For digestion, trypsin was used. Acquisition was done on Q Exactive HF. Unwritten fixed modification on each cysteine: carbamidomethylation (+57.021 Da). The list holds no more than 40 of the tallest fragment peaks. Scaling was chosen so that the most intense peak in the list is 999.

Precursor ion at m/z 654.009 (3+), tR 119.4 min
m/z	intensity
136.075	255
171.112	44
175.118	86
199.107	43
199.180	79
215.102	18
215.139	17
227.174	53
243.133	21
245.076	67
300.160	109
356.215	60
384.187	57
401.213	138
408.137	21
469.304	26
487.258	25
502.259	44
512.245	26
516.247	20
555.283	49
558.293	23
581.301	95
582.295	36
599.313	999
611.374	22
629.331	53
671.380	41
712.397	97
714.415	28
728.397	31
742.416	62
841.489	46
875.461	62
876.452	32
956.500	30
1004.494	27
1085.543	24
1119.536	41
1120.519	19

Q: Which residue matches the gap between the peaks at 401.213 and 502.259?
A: Gap of 101.046 observed, consistent with residue mass 101.048 for threonine (T).

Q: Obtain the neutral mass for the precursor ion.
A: The neutral mass is 1959.005 Da, from (m/z − 1.00728) × 3.

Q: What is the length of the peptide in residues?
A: 17 residues.

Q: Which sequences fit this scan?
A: ILELMAAVDEYIPTPER [0.99]

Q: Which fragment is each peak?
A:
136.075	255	imm(Y)
171.112	44	internal-AV
175.118	86	y1
199.107	43	internal-PT
199.180	79	a2
215.102	18	internal-VD
215.139	17	internal-LE-CO
227.174	53	b2
243.133	21	internal-LE
245.076	67	internal-DE
300.160	109	y5²⁺
356.215	60	b3
384.187	57	y3-NH3
401.213	138	y3
408.137	21	internal-DEY
469.304	26	b4
487.258	25	internal-LELM
502.259	44	y4
512.245	26	unassigned
516.247	20	unassigned
555.283	49	unassigned
558.293	23	unassigned
581.301	95	y5-H2O
582.295	36	y5-NH3
599.313	999	y5
611.374	22	unassigned
629.331	53	unassigned
671.380	41	b6
712.397	97	y6
714.415	28	a7
728.397	31	unassigned
742.416	62	b7
841.489	46	b8
875.461	62	y7
876.452	32	unassigned
956.500	30	b9
1004.494	27	y8
1085.543	24	b10
1119.536	41	y9
1120.519	19	unassigned

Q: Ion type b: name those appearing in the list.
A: b2, b3, b4, b6, b7, b8, b9 and b10.

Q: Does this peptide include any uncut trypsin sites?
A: No.

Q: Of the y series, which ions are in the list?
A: y1, y3, y4, y5, y6, y7, y8 and y9.

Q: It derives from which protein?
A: Elongation factor Tu (tuf, A0ABN3ZL50), residues 190 to 206.